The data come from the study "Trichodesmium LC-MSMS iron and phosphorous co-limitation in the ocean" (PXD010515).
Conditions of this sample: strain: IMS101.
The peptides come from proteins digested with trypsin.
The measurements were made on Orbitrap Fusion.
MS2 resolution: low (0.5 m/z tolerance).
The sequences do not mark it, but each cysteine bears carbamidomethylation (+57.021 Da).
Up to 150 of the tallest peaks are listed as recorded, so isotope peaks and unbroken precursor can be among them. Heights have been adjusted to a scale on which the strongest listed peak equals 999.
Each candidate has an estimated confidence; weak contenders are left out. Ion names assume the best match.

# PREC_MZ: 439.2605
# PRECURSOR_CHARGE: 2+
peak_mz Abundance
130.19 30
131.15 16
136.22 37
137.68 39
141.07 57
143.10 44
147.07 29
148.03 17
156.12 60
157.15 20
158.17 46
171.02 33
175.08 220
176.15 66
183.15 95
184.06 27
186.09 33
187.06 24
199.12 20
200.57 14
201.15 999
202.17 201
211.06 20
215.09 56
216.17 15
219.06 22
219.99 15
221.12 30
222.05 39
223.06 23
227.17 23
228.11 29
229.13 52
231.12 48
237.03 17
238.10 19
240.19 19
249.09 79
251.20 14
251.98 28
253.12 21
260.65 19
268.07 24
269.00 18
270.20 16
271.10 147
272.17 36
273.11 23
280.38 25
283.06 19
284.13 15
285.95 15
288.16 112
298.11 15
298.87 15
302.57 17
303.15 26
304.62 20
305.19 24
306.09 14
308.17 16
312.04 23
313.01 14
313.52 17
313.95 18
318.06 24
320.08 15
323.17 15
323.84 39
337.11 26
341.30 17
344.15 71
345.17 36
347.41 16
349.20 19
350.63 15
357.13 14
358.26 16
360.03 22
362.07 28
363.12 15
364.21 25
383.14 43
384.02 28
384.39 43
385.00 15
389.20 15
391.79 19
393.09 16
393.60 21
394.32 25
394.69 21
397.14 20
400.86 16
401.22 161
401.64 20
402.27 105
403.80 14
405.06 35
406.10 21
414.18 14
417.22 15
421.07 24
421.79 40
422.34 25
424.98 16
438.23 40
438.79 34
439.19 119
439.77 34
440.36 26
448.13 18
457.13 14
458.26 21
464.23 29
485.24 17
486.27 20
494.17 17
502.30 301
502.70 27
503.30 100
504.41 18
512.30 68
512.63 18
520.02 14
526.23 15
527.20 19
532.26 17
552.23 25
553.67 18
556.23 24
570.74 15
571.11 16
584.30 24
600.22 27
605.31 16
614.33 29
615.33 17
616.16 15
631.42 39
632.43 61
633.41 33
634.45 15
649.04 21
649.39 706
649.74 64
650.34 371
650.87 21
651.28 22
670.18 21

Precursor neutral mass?
The m/z less the proton mass (1.00728), all multiplied by 2, is 876.506 Da.

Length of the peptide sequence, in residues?
A total of 7 residues.

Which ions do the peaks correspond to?
* 175.08 = y1 +R
* 288.16 = y2 +I
* 401.22 = y3 +I
* 502.30 = y4 +T
* 649.39 = y5 +F
* 229.13 = b2 +DI
* 271.10 = y2-NH3
* 211.06 = b2-H2O
* 201.15 = a2

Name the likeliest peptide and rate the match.
DIFTIIR
Estimated confidence: secure, 98%

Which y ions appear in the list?
y1, y2, y3, y4 and y5.

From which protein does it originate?
Methyltransferase type 12 (Tery_0121, Q11A56), residues 295 to 301.

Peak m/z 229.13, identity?
The peak at m/z 229.13 comes from b2, that is, the first 2 residues (DI), charge 1+.